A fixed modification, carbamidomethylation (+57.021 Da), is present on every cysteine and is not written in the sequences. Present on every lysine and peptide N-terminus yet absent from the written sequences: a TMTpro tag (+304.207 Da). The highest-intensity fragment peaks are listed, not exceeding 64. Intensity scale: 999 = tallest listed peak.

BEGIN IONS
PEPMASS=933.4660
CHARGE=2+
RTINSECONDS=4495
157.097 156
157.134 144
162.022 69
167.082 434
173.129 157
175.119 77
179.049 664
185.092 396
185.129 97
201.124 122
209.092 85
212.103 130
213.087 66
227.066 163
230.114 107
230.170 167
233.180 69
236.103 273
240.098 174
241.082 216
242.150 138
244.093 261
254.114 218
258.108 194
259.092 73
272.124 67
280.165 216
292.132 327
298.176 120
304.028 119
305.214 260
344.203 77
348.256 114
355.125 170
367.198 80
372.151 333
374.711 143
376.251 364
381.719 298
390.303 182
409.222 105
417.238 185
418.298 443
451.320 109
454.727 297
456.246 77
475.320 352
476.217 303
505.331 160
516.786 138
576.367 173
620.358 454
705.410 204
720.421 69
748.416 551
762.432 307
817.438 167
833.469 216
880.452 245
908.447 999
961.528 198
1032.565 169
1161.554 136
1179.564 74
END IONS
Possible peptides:
1. AVTEGAQAVEEPSIC picked at isotope +1, 0.90
Formula: C72[13C]7H130N18[15N]2O29S
Calculated mass: 1863.9209 Da
Share of listed intensity explained: 32%
Precursor neutral mass: 1864.917 Da (M+1 peak)
Residues the ladder does not order: V9-E11, P12-S13
Marked peaks: 179.049 -> y1; 376.251 -> b1; 475.320 -> b2; 292.132 -> y2; 762.432 -> b5; 476.217 -> y4; 305.214 -> intact tag; 280.165 -> int. PSI-H2O; 833.469 -> b6; 705.410 -> b4; 961.528 -> b7; 258.108 -> int. EGA; 240.098 -> int. EGA-H2O; 576.367 -> b3; 1032.565 -> b8; 298.176 -> int. PSI; 348.256 -> a1

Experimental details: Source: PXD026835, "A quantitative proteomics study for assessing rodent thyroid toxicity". The sample was sourced from Rattus norvegicus. Tissue lysed in RIPA buffer with inhibitors; SP3 digestion with trypsin; TMTpro 16-plex labelling; two fractions; nano-LC (UltiMate 3000, NanoMate ESI) on Q Exactive HF, top-15 data-dependent acquisition. The sample: strain: Wistar (RjHan:WI), male; material: liver; fraction: 2. Proteolysis: trypsin. Fragmentation was carried out by HCD, with Q Exactive HF as the instrument.